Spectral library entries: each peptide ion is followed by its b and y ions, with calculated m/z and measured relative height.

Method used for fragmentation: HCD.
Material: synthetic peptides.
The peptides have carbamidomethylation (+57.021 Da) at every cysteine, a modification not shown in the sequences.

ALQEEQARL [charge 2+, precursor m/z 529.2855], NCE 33
132.102 <20>[y1]  185.128 <250>[b2]  288.203 <140>[y2]  313.187 <100>[b3]  359.240 <240>[y3]  437.225 <60>[y7^2]  442.230 <30>[b4]  487.299 <320>[y4]
493.767 <10>[y8^2]  616.341 <530>[y5]  745.384 <1000>[y6]  873.442 <900>[y7]  986.527 <10>[y8]

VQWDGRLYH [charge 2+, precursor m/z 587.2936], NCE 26
156.077 <390>[y1]  228.134 <450>[b2]  319.140 <40>[y2]  323.177 <10>[y5^2]  414.214 <20>[b3]  432.224 <10>[y3]  473.730 <170>[y7^2]  529.241 <260>[b4]
537.759 <270>[y8^2]  645.347 <150>[y5]  742.363 <30>[b6]  760.374 <210>[y6]  855.447 <40>[b7]  946.453 <1000>[y7]  1018.510 <270>[b8]  1074.512 <30>[y8]

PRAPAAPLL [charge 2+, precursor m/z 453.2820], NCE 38
132.102 <130>[y1]  211.629 <10>[b4^2]  245.186 <30>[y2]  247.148 <30>[b5^2]  254.161 <70>[b2]  282.666 <50>[b6^2]  325.198 <40>[b3]  331.193 <80>[b7^2]
342.239 <50>[y3]  493.288 <190>[b5]  564.325 <1000>[b6]  774.462 <50>[b8]

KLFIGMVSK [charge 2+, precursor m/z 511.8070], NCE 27
147.113 <100>[y1]  234.145 <170>[y2]  242.186 <140>[b2]  333.213 <50>[y3]  389.255 <60>[b3]  464.254 <20>[y4]  502.339 <60>[b4]  521.275 <260>[y5]
559.360 <10>[b5]  634.359 <220>[y6]  690.401 <50>[b6]  781.428 <1000>[y7]  789.469 <100>[b7]  876.501 <90>[b8]  894.512 <680>[y8]

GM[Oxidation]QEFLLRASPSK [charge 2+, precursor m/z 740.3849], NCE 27
147.113 <150>[y1]  205.064 <190>[b2]  234.145 <50>[y2]  331.198 <1000>[y3]  333.123 <120>[b3]  418.230 <160>[y4]  462.165 <210>[b4]  489.267 <150>[y5]
574.327 <70>[y10^2]  609.234 <70>[b5]  638.356 <440>[y11^2]  645.368 <280>[y6]  667.332 <70>[b12^2]  711.874 <100>[y12^2]  722.318 <150>[b6]  758.452 <290>[y7]
835.402 <40>[b7]  871.536 <330>[y8]  991.503 <130>[b8]  1018.604 <470>[y9]  1062.540 <140>[b9]  1147.647 <240>[y10]  1149.572 <730>[b10]  1275.706 <200>[y11]
1333.657 <130>[b12]